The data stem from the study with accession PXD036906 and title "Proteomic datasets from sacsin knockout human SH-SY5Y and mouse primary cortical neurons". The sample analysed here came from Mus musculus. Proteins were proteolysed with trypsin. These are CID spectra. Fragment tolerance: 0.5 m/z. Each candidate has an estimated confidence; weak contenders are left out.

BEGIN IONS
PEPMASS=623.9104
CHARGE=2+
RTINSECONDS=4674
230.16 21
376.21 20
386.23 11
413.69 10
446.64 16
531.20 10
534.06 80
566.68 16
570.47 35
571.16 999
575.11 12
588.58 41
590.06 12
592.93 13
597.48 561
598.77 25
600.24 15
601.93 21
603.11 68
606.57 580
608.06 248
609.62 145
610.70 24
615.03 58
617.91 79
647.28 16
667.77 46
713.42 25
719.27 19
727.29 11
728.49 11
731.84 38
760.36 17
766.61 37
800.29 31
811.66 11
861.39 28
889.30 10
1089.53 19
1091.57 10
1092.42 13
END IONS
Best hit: [TMT6plex]-GVTLLGTK[TMT6plex] - 90%
Formula: C51[13C]8H105N11[15N]2O15
Mass error: +0.0 ppm
Explained intensity: 4%
Bond coverage: 2 of 7
Taxon: Mus musculus
Measured neutral mass: 1245.806 Da
Residues whose order the peaks leave open: G1-V2, T3-L5, G6-K8
Identified fragments:
- 534.06: y3
- 713.42: b5
- 861.39: y6